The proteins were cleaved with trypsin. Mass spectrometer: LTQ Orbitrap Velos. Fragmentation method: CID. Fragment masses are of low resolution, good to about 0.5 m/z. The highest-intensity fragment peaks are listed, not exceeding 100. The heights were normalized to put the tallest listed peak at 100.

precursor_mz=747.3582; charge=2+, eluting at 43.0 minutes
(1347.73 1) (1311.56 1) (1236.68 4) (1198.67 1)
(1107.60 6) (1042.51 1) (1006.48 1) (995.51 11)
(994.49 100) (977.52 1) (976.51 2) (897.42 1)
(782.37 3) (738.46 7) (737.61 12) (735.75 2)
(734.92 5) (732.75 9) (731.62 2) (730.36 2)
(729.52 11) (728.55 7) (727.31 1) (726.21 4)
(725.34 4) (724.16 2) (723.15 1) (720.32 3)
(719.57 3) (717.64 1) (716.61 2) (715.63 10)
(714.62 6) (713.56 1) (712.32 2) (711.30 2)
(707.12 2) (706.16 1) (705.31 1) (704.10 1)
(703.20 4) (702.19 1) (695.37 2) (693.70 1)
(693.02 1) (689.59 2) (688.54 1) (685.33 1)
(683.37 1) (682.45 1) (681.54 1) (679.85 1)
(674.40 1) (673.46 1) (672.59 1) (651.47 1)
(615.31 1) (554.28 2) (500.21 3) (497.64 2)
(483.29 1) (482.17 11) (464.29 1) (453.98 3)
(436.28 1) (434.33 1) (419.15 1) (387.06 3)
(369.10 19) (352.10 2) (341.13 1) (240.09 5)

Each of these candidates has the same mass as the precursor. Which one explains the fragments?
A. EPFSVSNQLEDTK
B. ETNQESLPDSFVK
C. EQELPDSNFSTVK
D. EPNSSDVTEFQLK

Answer: C
Matched b and y ions by option: 2 for A, 3 for B, 14 for C and 4 for D.

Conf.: secure, 99%
Annotation: y9 = 994.49 | y9^2+ = 497.64 | y10 = 1107.60 | y10^2+ = 554.28 | y11 = 1236.68 | b3 = 387.06 | b4 = 500.21 | b2-H2O = 240.09 | b3-H2O = 369.10 | b4-H2O = 482.17 | y9 isotope = 995.51